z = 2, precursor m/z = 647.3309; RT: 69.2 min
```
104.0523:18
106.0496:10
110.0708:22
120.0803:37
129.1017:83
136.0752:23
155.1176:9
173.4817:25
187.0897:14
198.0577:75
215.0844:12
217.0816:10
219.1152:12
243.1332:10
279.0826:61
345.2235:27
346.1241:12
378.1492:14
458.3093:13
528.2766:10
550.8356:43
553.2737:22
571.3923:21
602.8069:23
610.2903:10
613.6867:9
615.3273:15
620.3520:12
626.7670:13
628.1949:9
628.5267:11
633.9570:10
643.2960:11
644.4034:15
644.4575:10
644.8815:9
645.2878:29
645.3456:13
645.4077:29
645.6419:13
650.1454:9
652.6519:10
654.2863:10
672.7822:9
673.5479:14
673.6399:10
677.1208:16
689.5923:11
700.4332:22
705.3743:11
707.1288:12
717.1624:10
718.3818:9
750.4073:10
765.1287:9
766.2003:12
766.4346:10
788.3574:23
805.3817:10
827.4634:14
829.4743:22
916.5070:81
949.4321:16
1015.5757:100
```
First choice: M(ox)MVSEELIRVA
Posterior probability: 0.60
Not ruled out: MM(ox)VSEELIRVA, 0.40
Organism: Homo sapiens
Observed mass: 1292.647 Da
Matched peaks (best match):
- 104.0523: imm. M
- 215.0844: b2-CH4SO
- 279.0826: b2
- 345.2235: y3
- 346.1241: int(SEE)
- 378.1492: b3
- 458.3093: y4
- 553.2737: b9²⁺
- 571.3923: y5
- 602.8069: b10²⁺
- 615.3273: prec-CH4SO²⁺
- 700.4332: y6
- 829.4743: y7
- 916.5070: y8
- 949.4321: b8
- 1015.5757: y9

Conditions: The origin of the sample is Homo sapiens. Sample conditions: run type: fraction series; strain: SK-N-MC expressing HLA-A*02:01; material: cells; health: Ewing sarcoma; treatment: interferon gamma; dose: 100 IU/mL; time: 24 h; extract: HLA class I peptides (bb7.2 immunoprecipitation); fraction: 6. These are peptides measured without any protease digest. Setup: Orbitrap Fusion, HCD.